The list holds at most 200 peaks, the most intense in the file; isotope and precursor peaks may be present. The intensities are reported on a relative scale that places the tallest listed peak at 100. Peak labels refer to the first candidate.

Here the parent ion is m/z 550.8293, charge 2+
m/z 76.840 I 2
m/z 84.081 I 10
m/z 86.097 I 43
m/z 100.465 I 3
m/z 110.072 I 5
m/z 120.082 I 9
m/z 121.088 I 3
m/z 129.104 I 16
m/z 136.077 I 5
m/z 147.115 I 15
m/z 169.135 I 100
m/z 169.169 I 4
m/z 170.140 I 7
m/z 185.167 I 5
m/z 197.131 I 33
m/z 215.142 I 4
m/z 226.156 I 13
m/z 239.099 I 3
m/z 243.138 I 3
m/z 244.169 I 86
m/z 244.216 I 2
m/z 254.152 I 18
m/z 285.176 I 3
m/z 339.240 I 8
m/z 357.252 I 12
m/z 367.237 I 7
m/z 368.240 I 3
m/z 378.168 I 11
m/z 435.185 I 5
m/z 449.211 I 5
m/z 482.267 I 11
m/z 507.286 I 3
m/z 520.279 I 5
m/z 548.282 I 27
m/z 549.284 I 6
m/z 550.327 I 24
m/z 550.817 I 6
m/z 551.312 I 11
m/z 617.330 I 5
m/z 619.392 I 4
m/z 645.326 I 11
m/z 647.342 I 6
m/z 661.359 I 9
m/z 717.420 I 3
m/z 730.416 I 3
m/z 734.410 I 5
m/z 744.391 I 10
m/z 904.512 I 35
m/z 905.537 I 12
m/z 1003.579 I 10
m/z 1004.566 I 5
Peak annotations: 147.12 [y1 +K] | 244.17 [y2 +P] | 357.25 [y3 +I] | 619.39 [y5 +YV] | 734.41 [y6 +D] | 904.51 [y8 +GI] | 1003.58 [y9 +V] | 197.13 [b2 +PV] | 254.15 [b3 +G] | 367.24 [b4 +I] | 482.27 [b5 +D] | 645.33 [b6 +Y] | 744.39 [b7 +V] | 129.10 [y1-18] | 339.24 [y3-18] | 169.14 [a2] | 226.16 [a3] | 617.33 [a6] | 378.17 [internal DYV] | 84.08 [Imm-K-17] | 86.10 [Imm-L/I] | 136.08 [Imm-Y] | 170.14 [a2 iso1] | 368.24 [b4 iso1]
Candidates:
* PVGIDYVIPK (99%)
Mods: none
Molecular formula: C53H85N11O14
Calculated mass: 1099.6277 Da
Mass error: +14.8 ppm
Backbone bonds with an ion: 9 of 9
From protein: Matrin-3 (MATR3, P43243)
Location: 789-798
Species: Homo sapiens
Neutral mass: 1099.644 Da
Peptide ends: one end was not made by the enzyme
Order not shown by the fragments: none

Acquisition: Sample: Homo sapiens. Sample conditions: strain: HK-2; material: cells. Proteolysis was carried out with trypsin. MS instrument: Q Exactive | fragmentation: HCD.